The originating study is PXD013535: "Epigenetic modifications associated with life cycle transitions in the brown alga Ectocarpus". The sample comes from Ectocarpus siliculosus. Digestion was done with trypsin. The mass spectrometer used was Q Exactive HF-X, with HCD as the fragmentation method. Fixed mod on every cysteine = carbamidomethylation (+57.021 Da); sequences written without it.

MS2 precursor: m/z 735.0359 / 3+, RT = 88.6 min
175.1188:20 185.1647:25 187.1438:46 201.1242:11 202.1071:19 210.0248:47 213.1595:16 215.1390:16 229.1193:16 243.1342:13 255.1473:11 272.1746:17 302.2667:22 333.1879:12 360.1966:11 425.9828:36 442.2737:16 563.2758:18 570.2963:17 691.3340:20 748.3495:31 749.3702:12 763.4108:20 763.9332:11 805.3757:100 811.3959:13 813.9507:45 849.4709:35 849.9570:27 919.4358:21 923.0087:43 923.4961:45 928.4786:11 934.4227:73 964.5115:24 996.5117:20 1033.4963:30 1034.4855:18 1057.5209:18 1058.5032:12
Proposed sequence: TLDGTPMIVEIVEGGGATESAR
P(correct): 0.99
Alternatives: nothing close
PTMs: none | Elemental formula: C92H155N25O35S | Theoretical neutral mass: 2202.0838 Da | Share of listed intensity explained: 50% | Cleavages seen: 11 of 21 | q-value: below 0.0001 | Observed mass: 2202.086 Da | Residues whose order the peaks leave open: T1-L2, D3-V9, G16-A17, T18-E19, S20-A21
Ions assigned:
| m/z | ion |
|---|---|
| 175.1188 | y1 |
| 333.1879 | y3 |
| 563.2758 | y5 |
| 691.3340 | y7 |
| 748.3495 | y8 |
| 805.3757 | y9 |
| 934.4227 | y10 |
| 1033.4963 | y11 |
| 215.1390 | b2 |
| 928.4786 | b9 |
| 1057.5209 | b10 |
| 811.3959 | b8-H2O |
| 187.1438 | a2 |
| 185.1647 | int IV-CO |
| 201.1242 | int LD-CO |
| 213.1595 | int IV |
| 229.1193 | int LD |
| 243.1342 | int EI |
| 570.2963 | int PMIVE |